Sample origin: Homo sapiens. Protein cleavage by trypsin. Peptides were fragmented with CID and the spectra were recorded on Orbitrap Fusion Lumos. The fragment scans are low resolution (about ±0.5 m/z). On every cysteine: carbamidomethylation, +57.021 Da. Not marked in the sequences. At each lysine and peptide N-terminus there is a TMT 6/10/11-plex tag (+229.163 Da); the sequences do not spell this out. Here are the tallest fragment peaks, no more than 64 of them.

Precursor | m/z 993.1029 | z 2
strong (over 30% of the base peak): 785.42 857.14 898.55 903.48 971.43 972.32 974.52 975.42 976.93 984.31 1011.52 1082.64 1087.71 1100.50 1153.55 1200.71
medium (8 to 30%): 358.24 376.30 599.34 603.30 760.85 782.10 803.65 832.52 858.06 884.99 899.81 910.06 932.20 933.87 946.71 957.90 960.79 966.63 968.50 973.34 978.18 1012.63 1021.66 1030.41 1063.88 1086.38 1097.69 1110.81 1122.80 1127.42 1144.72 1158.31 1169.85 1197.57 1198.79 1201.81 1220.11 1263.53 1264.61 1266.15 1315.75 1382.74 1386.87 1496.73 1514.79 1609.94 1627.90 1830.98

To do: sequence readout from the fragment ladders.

The precursor is at m/z 993.1029, its charge is 2+, and its neutral mass is 1984.191 Da.

From the C-terminus, the y series, with water plus one proton (19.018) as its origin:
y1 376.30: +357.28 = K(+229.16)
y3 603.30: +227.00 = possibly A + R, or L/I + N, or Q + V (order not shown)
y5 832.52: +229.22 = possibly D + N, or Q + T (order not shown)
y6 903.48: +70.96 = A
y7 974.52: +71.04 = A
y8 1087.71: +113.19 = L/I
y9 1200.71: +113.00 = L/I
y10 1315.75: +115.04 = D
y11 1386.87: +71.12 = A
y12 1514.79: +127.92 = Q
y13 1627.90: +113.11 = L/I
Step from the final y ion to the whole peptide (MH+): 357.30 = Q with the terminal +229.16

b ions in order from the N-terminus, measured from a proton (1.007):
b1 358.24: +357.23 = Q with the terminal +229.16
b3 599.34: +241.10 = possibly L/I + Q (order not shown)
b ion 785.42: +186.08 = possibly W, or A + D, or E + G, or S + V (order not shown)
b ion 898.55: +113.13 = L/I
b ion 1011.52: +112.97 = L/I
b ion 1082.64: +71.12 = A
b ion 1153.55: +70.91 = A
b ion 1382.74: +229.19 = possibly D + N, or Q + T (order not shown)
b ion 1496.73: +113.99 = N
b ion 1609.94: +113.21 = L/I
Remaining mass between the last b ion and MH+ - H2O: 357.25 = K(+229.16)

Together the steps give QLQADLLAA<229.19>NLK, with each open stretch written as its mass. Read L as L or I.

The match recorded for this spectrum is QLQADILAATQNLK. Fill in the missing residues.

- TQ: calculated 229.106, observed 229.19
Total: 1984.172 Da calculated, 1984.191 Da from the precursor.

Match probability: 99%
Fragment annotation:
b1 358.24
y1 376.30
b3 599.34
y3 603.30
b5 785.42
y5 832.52
b6 898.55
y6 903.48
y7 974.52
precursor-H2O++ 984.31
b7 1011.52
b7 isotope 1012.63
b8 1082.64
y8 1087.71
b9 1153.55
y9 1200.71
y9 isotope 1201.81
y10 1315.75
b11 1382.74
y11 1386.87
b12 1496.73
y12 1514.79
b13 1609.94
y13 1627.90